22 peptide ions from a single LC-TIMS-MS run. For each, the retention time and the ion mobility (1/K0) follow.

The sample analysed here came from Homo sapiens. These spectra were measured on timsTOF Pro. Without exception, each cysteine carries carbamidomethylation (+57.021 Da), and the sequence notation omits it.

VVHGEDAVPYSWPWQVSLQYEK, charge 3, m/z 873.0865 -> 1/K0 1.002, RT 82.4 min
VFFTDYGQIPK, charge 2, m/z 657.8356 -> 1/K0 0.957, RT 64.0 min
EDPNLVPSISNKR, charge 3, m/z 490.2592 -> 1/K0 0.823, RT 39.4 min
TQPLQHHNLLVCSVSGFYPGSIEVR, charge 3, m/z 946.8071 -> 1/K0 1.021, RT 69.7 min
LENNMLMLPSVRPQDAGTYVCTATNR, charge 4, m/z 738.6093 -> 1/K0 0.990, RT 73.2 min
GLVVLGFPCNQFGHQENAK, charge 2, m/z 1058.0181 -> 1/K0 1.242, RT 66.3 min
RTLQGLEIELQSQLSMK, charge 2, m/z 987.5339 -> 1/K0 1.193, RT 72.2 min
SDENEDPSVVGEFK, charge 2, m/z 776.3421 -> 1/K0 0.997, RT 46.9 min
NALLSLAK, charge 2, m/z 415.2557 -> 1/K0 0.785, RT 46.0 min
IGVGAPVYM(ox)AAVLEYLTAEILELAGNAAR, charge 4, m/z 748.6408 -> 1/K0 0.942, RT 111.8 min
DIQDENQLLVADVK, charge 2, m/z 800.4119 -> 1/K0 1.056, RT 62.5 min
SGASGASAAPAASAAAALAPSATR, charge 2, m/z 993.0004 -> 1/K0 1.184, RT 50.7 min
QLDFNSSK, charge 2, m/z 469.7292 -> 1/K0 0.814, RT 25.6 min
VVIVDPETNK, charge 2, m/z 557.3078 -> 1/K0 0.880, RT 36.7 min
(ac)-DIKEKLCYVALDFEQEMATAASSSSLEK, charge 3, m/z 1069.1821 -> 1/K0 1.124, RT 85.0 min
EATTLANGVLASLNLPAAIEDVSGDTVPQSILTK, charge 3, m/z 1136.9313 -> 1/K0 1.126, RT 108.6 min
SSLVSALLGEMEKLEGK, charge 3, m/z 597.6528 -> 1/K0 0.860, RT 103.0 min
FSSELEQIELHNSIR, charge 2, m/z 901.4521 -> 1/K0 1.169, RT 57.1 min
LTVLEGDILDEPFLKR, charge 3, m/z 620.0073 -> 1/K0 0.882, RT 83.9 min
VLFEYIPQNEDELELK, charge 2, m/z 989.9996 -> 1/K0 1.180, RT 81.5 min
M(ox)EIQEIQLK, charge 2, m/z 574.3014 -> 1/K0 0.902, RT 43.3 min
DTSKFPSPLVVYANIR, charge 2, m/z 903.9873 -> 1/K0 1.157, RT 75.4 min